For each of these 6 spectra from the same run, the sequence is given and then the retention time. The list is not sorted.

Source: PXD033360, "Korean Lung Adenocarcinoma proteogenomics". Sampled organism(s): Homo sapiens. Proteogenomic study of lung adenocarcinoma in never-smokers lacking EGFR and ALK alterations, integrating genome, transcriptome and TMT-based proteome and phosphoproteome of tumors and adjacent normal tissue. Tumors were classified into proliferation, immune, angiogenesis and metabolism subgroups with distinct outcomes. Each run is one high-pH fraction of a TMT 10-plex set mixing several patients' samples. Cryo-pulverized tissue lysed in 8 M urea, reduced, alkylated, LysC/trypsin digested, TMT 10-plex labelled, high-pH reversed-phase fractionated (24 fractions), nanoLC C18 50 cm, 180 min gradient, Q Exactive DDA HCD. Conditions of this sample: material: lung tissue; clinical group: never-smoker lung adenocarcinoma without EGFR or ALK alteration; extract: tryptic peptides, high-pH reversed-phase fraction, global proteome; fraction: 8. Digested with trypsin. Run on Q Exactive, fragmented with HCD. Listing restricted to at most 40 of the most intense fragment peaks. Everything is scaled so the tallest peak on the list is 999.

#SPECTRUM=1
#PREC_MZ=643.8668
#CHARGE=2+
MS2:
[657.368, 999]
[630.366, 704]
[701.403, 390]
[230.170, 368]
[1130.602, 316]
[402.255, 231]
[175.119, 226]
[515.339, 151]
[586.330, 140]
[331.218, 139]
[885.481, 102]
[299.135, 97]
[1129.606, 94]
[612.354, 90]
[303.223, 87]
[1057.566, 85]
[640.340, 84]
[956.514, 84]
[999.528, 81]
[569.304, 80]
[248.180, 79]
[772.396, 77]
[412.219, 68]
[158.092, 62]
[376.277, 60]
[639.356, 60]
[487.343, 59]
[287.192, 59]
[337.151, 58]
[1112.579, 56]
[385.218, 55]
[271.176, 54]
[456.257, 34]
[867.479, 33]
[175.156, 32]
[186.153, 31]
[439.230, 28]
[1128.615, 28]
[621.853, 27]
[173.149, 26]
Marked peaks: 657.37 -> y6, 630.37 -> b4, 701.40 -> b5, 230.17 -> intact tag, 402.26 -> b2, 175.12 -> y1, 515.34 -> b3, 586.33 -> y5, 331.22 -> b1, 885.48 -> b7, 299.14 -> PSN internal, 612.35 -> b4-H2O, 303.22 -> a1, 640.34 -> y6-NH3, 956.51 -> y9, 999.53 -> b8, 569.30 -> y5-NH3, 772.40 -> y7, 412.22 -> PSNL internal, 158.09 -> y1-NH3, 639.36 -> y6-H2O, 487.34 -> a3, 385.22 -> y3-NH3, 271.18 -> y2-NH3, 867.48 -> b7-H2O
Best candidate: (+229.16)-TAIDAPSNLR
Match confidence: confident, 99%
tR = 111.4 min

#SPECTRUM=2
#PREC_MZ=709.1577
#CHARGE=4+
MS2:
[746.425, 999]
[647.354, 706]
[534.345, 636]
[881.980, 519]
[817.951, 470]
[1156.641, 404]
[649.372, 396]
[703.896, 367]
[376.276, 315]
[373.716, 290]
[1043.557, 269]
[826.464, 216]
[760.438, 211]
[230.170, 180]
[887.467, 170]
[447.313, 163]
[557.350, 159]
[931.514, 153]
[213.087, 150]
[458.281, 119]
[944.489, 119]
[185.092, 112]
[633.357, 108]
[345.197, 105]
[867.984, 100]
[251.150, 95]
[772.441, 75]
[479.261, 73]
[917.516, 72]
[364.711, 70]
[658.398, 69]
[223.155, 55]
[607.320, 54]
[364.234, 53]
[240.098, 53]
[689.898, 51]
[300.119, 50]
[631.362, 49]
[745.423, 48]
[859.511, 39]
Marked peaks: 746.43 -> y5, 647.35 -> b10^2, 534.35 -> y3, 881.98 -> b14^2, 817.95 -> b13^2, 1156.64 -> b9, 649.37 -> y4, 703.90 -> b11^2, 376.28 -> y1, 373.72 -> y5^2, 1043.56 -> b8, 760.44 -> b12^2, 230.17 -> intact tag, 887.47 -> b6, 447.31 -> y2, 557.35 -> b3, 931.51 -> b15^2, 213.09 -> PD internal, 458.28 -> b2, 944.49 -> b7, 185.09 -> PD-CO internal, 345.20 -> b1, 251.15 -> IH internal, 772.44 -> b5, 479.26 -> HLID internal, 364.71 -> y5-H2O^2, 658.40 -> b4, 223.16 -> IH-CO internal, 364.23 -> IHL internal, 300.12 -> PDS internal, 631.36 -> y4-H2O, 859.51 -> y6
Best candidate: (+229.16)-DIVTNN(+0.98)GVIHLIDQVLIPDSAK(+229.16)
Match confidence: confident, 98%
tR = 179.6 min

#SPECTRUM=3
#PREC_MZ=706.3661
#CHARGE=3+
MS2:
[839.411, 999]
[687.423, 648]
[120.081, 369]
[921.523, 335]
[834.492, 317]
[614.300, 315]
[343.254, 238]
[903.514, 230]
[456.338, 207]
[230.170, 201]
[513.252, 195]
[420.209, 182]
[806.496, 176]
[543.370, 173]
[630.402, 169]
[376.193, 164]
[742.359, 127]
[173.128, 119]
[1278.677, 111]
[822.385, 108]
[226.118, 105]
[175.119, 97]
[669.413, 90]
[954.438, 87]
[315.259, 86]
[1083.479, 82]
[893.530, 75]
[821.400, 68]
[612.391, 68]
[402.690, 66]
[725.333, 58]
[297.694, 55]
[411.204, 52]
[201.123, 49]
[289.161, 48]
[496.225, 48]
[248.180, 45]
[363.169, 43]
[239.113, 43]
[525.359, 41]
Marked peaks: 839.41 -> y7, 687.42 -> b5, 120.08 -> imm F, 921.52 -> b7, 834.49 -> b6, 614.30 -> y5, 343.25 -> b1, 903.51 -> b7-H2O, 456.34 -> b2, 230.17 -> intact tag, 513.25 -> y4, 420.21 -> y7^2, 806.50 -> a6, 543.37 -> b3, 630.40 -> b4, 376.19 -> y3, 742.36 -> y6, 173.13 -> LS-CO internal, 1278.68 -> b10, 822.39 -> y7-NH3, 226.12 -> PQ internal, 175.12 -> y1, 669.41 -> b5-H2O, 954.44 -> y8, 315.26 -> a1, 1083.48 -> y9, 893.53 -> a7, 821.40 -> y7-H2O, 612.39 -> b4-H2O, 725.33 -> y6-NH3, 411.20 -> y7-H2O^2, 201.12 -> LS internal, 289.16 -> y2, 496.23 -> y4-NH3, 363.17 -> y6-NH3^2, 239.11 -> TH internal, 525.36 -> b3-H2O
Best candidate: (+229.16)-LLSSGFSLEDPQTHSNR
Match confidence: confident, 99%
tR = 144.7 min

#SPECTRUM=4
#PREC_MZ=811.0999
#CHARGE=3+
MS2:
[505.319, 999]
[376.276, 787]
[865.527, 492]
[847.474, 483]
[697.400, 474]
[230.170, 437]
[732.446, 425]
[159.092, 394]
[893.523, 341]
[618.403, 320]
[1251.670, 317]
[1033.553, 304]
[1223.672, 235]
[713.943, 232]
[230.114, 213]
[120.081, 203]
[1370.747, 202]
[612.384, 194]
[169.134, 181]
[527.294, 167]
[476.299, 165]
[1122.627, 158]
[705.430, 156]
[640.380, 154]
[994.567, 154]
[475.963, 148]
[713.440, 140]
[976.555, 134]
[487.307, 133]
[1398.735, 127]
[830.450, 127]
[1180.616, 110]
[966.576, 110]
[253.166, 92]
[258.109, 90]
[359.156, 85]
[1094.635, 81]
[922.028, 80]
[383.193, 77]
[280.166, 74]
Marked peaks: 505.32 -> y2, 376.28 -> y1, 865.53 -> a8, 847.47 -> y5, 697.40 -> b6, 230.17 -> intact tag, 732.45 -> y4, 159.09 -> imm W, 893.52 -> b8, 618.40 -> y3, 1251.67 -> b11, 1033.55 -> y6, 1223.67 -> a11, 230.11 -> TQ internal, 120.08 -> imm F, 1370.75 -> a12, 612.38 -> a5, 527.29 -> b4, 1122.63 -> b10, 640.38 -> b5, 994.57 -> b9, 976.56 -> b9-H2O, 487.31 -> y2-H2O, 1398.74 -> b12, 830.45 -> y5-NH3, 1180.62 -> y7, 966.58 -> a9, 253.17 -> y2^2, 258.11 -> EQ internal, 359.16 -> TQE internal, 1094.64 -> a10
Best candidate: LREQLGPVTQEFWDNLEK(+229.16)
Match confidence: confident, 99%
tR = 160.6 min

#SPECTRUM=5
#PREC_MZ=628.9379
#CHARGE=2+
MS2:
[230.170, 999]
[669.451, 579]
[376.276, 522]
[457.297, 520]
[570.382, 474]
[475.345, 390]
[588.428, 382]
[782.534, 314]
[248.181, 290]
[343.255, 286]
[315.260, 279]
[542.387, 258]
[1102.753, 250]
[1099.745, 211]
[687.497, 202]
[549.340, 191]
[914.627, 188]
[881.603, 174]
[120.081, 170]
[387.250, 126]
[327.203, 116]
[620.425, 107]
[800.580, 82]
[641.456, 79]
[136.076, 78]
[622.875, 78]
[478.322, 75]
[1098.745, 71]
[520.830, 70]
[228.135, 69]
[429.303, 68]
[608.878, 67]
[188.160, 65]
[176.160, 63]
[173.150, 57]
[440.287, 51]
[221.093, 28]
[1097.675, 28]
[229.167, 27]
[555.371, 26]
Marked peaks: 230.17 -> intact tag, 669.45 -> b4, 376.28 -> y1, 457.30 -> b2, 570.38 -> b3, 475.35 -> y2, 588.43 -> y3, 782.53 -> b5, 343.26 -> b1, 315.26 -> a1, 542.39 -> a3, 687.50 -> y4, 914.63 -> y6, 881.60 -> b6, 327.20 -> NLV internal, 620.43 -> precursor-NH3^2, 800.58 -> y5, 641.46 -> a4, 228.14 -> NL internal, 429.30 -> a2, 440.29 -> NLVI internal
Best candidate: (+229.16)-LNLVIVK(+229.16)
Match confidence: confident, 99%
tR = 158.9 min

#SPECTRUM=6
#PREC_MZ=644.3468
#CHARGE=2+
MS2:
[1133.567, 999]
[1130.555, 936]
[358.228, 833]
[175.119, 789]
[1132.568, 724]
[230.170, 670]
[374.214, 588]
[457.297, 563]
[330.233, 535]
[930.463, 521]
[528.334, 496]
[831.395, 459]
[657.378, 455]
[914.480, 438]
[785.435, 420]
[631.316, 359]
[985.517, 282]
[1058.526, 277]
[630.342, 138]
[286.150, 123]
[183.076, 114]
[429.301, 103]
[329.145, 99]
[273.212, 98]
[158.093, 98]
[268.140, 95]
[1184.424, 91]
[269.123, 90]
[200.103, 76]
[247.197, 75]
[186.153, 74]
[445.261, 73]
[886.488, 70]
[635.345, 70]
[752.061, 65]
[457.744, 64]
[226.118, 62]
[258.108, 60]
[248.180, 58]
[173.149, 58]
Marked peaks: 358.23 -> b1, 175.12 -> y1, 230.17 -> intact tag, 374.21 -> y3, 457.30 -> b2, 330.23 -> a1, 930.46 -> y8, 528.33 -> b3, 831.40 -> y7, 657.38 -> b4, 914.48 -> b6, 785.44 -> b5, 631.32 -> y5, 985.52 -> b7, 286.15 -> y2-NH3, 429.30 -> a2, 329.15 -> AQ(+0.98)Q internal, 158.09 -> y1-NH3, 200.10 -> AQ internal, 886.49 -> a6, 635.35 -> precursor-H2O^2, 258.11 -> Q(+0.98)Q internal
Best candidate: (+229.16)-QVAQ(+0.98)QEAQR
Match confidence: confident, 99%
tR = 75.9 min